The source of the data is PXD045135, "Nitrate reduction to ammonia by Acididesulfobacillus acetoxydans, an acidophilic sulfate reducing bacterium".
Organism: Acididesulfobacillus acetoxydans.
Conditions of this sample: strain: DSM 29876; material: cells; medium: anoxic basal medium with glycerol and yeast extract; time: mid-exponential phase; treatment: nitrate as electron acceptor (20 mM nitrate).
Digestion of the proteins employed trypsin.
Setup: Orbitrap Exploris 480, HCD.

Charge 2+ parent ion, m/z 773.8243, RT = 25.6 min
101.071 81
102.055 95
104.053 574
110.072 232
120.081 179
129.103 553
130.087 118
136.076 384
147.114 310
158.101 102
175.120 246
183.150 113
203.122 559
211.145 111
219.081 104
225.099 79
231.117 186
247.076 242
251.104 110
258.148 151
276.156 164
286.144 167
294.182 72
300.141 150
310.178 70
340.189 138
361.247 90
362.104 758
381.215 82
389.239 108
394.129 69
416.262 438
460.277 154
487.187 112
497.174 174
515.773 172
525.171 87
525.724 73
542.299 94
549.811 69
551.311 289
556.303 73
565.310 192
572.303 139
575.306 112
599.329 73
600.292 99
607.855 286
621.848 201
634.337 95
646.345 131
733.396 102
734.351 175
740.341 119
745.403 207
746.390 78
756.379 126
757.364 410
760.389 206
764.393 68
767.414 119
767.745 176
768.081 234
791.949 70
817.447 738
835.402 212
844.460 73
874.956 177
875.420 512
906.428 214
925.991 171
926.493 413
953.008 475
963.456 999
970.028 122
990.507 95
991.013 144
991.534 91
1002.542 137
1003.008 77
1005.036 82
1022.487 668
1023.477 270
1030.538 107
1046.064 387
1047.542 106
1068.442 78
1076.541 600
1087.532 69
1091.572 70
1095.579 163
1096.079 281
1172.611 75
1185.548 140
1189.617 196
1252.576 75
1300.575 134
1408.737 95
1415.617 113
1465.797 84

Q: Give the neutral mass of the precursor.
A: It is 1545.634 Da, since (m/z − 1.00728) × 2 gives that value.

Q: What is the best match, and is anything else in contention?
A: MDDYFDNADAIEK
Confidence: 0.99

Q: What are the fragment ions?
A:
362.10: b3+
1022.49: y9+
104.05: immonium M
129.10: y1-H2O+
875.42: y8+
136.08: immonium Y
147.11: y1+
247.08: b2+
760.39: y7+
120.08: immonium F
497.17: a4+
276.16: y2+
460.28: y4+
258.15: y2-H2O+
1185.55: y10+
1300.58: y11+
646.35: y6+
130.09: y1-NH3+
1415.62: y12+
575.31: y5+
389.24: y3+
219.08: a2+
102.06: immonium E
525.17: b4+
394.13: DDY internal
Another precursor seems to contribute: ERFPSKVGEVILGATSEQGGTR [z=3] - y1+ 175.12, y7+ 734.35, b6+ 745.40, y9+ 906.43, y10+ 963.46, b9+ 1030.54, y11+ 1076.54, y12+ 1189.62